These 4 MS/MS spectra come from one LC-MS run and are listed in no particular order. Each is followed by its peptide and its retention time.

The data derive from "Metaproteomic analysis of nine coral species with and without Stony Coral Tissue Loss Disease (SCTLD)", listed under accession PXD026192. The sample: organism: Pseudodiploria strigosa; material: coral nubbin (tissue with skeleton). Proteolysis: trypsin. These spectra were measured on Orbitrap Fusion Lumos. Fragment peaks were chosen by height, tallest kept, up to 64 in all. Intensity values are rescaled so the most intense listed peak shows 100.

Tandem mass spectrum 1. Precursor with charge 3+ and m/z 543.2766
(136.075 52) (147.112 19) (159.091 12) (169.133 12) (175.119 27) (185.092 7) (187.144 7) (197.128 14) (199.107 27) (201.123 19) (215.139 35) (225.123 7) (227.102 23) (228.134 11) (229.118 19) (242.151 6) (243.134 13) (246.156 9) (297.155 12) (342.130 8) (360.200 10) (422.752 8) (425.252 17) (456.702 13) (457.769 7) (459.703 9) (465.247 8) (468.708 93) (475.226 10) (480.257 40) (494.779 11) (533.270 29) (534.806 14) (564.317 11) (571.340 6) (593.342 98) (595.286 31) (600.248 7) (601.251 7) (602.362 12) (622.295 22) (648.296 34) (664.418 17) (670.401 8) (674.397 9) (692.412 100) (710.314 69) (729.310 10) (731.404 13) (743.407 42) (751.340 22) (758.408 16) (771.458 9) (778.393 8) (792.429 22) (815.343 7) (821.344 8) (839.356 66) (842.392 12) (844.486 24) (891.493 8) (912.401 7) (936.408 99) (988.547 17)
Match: KPQAPAVPEDDGFTR (secure, 99%)
Peak assignments: 175.12 y1 | 480.26 y4 | 595.29 y5 | 710.31 y6 | 839.36 y7 | 936.41 y8 | 468.71 y8(2+) | 425.25 b4 | 593.34 b6 | 692.41 b7 | 821.34 y7-H2O | 459.70 y8-H2O(2+) | 674.40 b7-H2O | 771.46 b8-H2O | 664.42 a7 | 169.13 internal VP-CO | 197.13 internal VP | 199.11 internal PE-CO | 227.10 internal PE | 297.16 internal PQA | 342.13 internal PED | 465.25 internal PQAPA | 564.32 internal PQAPAV
Retention time: 30.7 min

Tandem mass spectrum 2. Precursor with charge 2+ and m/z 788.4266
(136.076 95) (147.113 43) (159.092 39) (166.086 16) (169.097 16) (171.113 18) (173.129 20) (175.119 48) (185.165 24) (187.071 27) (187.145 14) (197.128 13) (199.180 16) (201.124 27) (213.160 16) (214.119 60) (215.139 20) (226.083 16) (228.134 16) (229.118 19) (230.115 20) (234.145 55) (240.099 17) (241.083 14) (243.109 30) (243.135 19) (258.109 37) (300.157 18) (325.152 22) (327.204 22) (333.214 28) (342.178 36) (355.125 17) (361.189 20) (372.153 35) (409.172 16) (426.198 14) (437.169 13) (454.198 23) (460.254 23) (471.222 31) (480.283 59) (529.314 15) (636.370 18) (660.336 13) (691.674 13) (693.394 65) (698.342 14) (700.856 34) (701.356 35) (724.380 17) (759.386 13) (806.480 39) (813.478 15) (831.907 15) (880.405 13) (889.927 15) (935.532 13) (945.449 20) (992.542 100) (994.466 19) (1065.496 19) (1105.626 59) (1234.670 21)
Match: VNQELGEIGGVFVSK (secure, 99%)
Peak assignments: 147.11 y1 | 234.15 y2 | 333.21 y3 | 480.28 y4 | 636.37 y6 | 693.39 y7 | 806.48 y8 | 992.54 y10 | 1105.63 y11 | 1234.67 y12 | 214.12 b2 | 342.18 b3 | 471.22 b4 | 325.15 b3-NH3 | 454.20 b4-NH3 | 228.13 internal IGG | 300.16 internal ELG | 327.20 internal IGGV | 361.19 internal GGVF | 372.15 internal NQE
Retention time: 48.6 min

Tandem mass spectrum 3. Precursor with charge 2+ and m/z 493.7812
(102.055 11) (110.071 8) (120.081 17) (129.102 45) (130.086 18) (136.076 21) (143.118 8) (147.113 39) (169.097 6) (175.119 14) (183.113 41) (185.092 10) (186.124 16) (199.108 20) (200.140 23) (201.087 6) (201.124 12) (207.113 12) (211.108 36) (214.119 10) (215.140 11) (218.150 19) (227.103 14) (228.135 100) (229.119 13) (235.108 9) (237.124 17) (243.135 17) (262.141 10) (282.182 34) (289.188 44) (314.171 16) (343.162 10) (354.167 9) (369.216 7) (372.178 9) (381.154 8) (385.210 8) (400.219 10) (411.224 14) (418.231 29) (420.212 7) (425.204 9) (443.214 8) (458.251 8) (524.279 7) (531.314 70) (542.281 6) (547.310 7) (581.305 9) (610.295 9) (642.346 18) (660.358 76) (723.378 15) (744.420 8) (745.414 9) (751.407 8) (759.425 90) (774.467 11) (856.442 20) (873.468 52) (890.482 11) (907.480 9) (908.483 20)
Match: LNVELEAAK (secure, 99%)
Peak assignments: 147.11 y1 | 218.15 y2 | 289.19 y3 | 418.23 y4 | 531.31 y5 | 660.36 y6 | 759.43 y7 | 873.47 y8 | 228.14 b2 | 129.10 y1-H2O | 130.09 y1-NH3 | 201.12 y2-NH3 | 400.22 y4-H2O | 642.35 y6-H2O | 856.44 y8-NH3 | 211.11 b2-NH3 | 751.41 b7-H2O | 200.14 a2 | 186.12 internal NV-CO | 201.09 internal EA | 214.12 internal NV | 215.14 internal EL-CO | 229.12 internal VE | 243.14 internal EL | 314.17 internal LEA | 343.16 internal NVE | 354.17 internal ELE-H2O | 372.18 internal ELE | 385.21 internal LEAA | 443.21 internal ELEA | 102.06 immonium E
Retention time: 32.5 min

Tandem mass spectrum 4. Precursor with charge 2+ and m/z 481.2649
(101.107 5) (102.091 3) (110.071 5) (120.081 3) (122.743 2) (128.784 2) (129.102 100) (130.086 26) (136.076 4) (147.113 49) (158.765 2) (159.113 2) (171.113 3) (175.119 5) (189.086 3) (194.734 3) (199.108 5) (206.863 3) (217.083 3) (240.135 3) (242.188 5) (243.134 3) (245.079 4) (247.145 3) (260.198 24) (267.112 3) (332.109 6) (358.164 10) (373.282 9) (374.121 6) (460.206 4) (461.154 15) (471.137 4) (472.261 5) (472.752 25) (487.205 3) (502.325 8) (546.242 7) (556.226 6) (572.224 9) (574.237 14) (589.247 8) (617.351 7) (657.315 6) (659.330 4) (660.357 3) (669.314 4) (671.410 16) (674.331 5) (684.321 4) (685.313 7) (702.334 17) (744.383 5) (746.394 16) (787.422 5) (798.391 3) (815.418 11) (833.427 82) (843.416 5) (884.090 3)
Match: KSEDELLK (secure, 99%)
Peak assignments: 147.11 y1 | 260.20 y2 | 373.28 y3 | 502.33 y4 | 617.35 y5 | 746.39 y6 | 833.43 y7 | 460.21 b4 | 589.25 b5 | 702.33 b6 | 815.42 b7 | 129.10 y1-H2O | 130.09 y1-NH3 | 242.19 y2-H2O | 199.11 b2-NH3 | 572.22 b5-NH3 | 684.32 b6-H2O | 685.31 b6-NH3 | 798.39 b7-NH3 | 101.11 a1 | 787.42 a7 | 472.26 prec-H2O(2+) | 472.75 prec-NH3(2+) | 189.09 internal SE-CO | 217.08 internal SE | 243.13 internal EL | 245.08 internal ED | 332.11 internal SED | 358.16 internal DEL | 374.12 internal EDE | 461.15 internal SEDE | 487.21 internal EDEL
Retention time: 21.2 min